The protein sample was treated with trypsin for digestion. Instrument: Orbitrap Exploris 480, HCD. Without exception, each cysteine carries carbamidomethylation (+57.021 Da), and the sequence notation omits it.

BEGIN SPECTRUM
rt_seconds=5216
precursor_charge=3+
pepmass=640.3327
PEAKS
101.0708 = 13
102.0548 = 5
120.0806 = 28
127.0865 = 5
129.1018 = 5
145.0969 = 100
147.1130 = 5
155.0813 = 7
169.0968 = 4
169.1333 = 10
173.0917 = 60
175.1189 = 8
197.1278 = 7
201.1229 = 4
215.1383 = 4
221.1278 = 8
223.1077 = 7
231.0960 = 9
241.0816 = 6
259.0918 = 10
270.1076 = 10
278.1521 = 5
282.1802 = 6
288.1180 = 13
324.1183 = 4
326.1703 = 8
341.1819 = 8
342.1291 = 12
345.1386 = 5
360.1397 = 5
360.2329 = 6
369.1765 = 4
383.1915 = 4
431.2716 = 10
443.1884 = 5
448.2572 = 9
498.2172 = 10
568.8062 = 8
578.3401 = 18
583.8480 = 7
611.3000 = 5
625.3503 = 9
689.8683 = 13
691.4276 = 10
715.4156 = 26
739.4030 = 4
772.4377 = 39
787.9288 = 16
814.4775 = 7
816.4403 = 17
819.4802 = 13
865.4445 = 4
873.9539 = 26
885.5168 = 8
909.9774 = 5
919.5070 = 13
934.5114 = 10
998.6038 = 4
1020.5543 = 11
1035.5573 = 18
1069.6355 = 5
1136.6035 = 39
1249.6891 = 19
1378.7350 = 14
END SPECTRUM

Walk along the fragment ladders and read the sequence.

Neutral mass 1917.976 Da (precursor m/z 640.3327, 3+).

y ions in order from the C-terminus, measured from water plus a proton (19.018):
y1 175.1189: +156.1011 = R
y3 360.2329: +185.1140 = perhaps G + K (order unknown)
y4 431.2716: +71.0387 = A
y5 578.3401: +147.0685 = F
y6 691.4276: +113.0875 = L/I
y7 819.4802: +128.0526 = Q
y8 934.5114: +115.0312 = D
y9 1035.5573: +101.0459 = T
y10 1136.6035: +101.0462 = T
y11 1249.6891: +113.0856 = L/I
y12 1378.7350: +129.0459 = E
End of the y ladder to MH+: 540.25 = an unassigned stretch

b series, reading in from the N-terminus, initial value a proton (1.007):
b2 173.0917: +172.0844 = perhaps A + T (order unknown)
b3 288.1180: +115.0263 = D
b4 345.1386: +57.0206 = G

b 345.1386 plus y 1378.7350 differs from the neutral mass plus two protons by 196.12 = perhaps P + V (order unknown)

Sequence with mass gaps: <gap 172.0844>DG<gap 196.12>ELTTDQLFA<gap 185.1140>R. I and L are not distinguished.

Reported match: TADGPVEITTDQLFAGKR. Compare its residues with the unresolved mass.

- TA: calculated 172.085, observed 172.0844
- PV: calculated 196.121, observed 196.12
- GK: calculated 185.116, observed 185.1140
The whole peptide comes to 1917.980 Da, against 1917.976 measured.

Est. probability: 99%
Peaks accounted for:
101.07,Imm-Q
102.05,Imm-E
120.08,Imm-F
145.10,a2
155.08,b2-H2O
169.13,PV-CO internal
173.09,b2
175.12,y1
197.13,PV internal
215.14,IT internal
270.11,b3-H2O
288.12,b3
326.17,PVE internal
345.14,b4
360.23,y3
369.18,DGPV internal
383.19,GPVE internal
431.27,y4
568.81,y10^2
578.34,y5
625.35,y11^2
689.87,y12^2
691.43,y6
739.40,y13^2
787.93,y14^2
816.44,y15^2
819.48,y7
865.44,y16-NH3^2
873.95,y16^2
934.51,y8
1035.56,y9
1136.60,y10
1249.69,y11
1378.74,y12
Likely interfering peptide: IPALAVAQVAAGAK [z=2] - y1 147.11, b3 282.18, y9 814.48, y10 885.52, y11 998.60, y12 1069.64